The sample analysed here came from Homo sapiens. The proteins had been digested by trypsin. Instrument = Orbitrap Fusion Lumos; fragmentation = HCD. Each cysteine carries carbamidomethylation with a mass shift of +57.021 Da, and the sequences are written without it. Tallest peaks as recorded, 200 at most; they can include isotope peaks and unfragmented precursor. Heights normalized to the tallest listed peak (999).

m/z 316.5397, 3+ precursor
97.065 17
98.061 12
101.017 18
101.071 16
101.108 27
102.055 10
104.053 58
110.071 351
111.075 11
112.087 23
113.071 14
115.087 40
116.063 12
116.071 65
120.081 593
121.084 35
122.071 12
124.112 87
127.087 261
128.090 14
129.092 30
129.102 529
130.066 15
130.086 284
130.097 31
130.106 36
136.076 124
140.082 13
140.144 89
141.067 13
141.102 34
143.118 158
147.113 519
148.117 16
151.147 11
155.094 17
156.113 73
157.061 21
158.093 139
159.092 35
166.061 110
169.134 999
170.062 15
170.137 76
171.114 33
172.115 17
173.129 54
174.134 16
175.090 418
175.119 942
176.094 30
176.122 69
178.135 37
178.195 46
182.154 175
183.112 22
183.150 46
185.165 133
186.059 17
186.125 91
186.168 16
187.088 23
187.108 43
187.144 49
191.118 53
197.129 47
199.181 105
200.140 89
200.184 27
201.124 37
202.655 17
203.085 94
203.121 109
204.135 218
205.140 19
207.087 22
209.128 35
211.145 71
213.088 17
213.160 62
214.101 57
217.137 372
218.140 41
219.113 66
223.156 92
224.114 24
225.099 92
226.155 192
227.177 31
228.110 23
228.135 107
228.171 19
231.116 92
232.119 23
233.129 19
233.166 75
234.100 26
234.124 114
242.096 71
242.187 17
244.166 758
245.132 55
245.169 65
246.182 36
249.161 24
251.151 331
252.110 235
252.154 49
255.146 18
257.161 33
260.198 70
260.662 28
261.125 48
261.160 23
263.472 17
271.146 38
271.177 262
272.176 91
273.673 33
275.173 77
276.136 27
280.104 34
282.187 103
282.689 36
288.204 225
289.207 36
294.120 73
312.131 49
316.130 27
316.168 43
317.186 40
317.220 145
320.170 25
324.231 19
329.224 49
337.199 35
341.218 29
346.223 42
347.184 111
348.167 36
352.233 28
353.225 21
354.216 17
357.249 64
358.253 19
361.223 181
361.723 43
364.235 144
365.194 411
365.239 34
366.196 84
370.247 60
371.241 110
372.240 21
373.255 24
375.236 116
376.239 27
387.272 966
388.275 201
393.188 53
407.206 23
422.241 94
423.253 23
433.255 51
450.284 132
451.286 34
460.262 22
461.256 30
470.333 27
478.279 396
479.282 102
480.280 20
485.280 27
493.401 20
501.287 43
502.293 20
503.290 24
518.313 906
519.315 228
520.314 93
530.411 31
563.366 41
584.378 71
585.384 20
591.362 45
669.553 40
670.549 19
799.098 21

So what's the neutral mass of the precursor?
Take the m/z, subtract 1.00728, multiply what remains by 3, and you get 946.597 Da.

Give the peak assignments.
- y1, 147.113
- y2, 244.166
- y3, 357.249
- y4, 470.333
- y5, 584.378
- y6^2, 361.223
- b2, 227.177
- b3, 364.235
- b4, 478.279
- b5, 591.362
- y1-18, 129.102
- y1-17, 130.086
- y2-18, 226.155
- b3-18, 346.223
- b4-17, 461.256
- a2, 199.181
- a4, 450.284
- a5, 563.366
- imm(K), 101.108
- imm(H), 110.071
- imm(H) iso1, 111.075
- y1 iso1, 148.117
- a2 iso1, 200.184
- y2 iso1, 245.169
- y3 iso1, 358.253
- y6^2 iso1, 361.723
- b3 iso1, 365.239
- a4 iso1, 451.286
- b4 iso1, 479.282
- y5 iso1, 585.384

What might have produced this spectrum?
LLHNILPK - firm

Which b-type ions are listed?
b2, b3, b4 and b5.

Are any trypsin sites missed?
Zero.

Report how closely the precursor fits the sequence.
The calculated m/z is 316.5394, so the error is +0.9 ppm.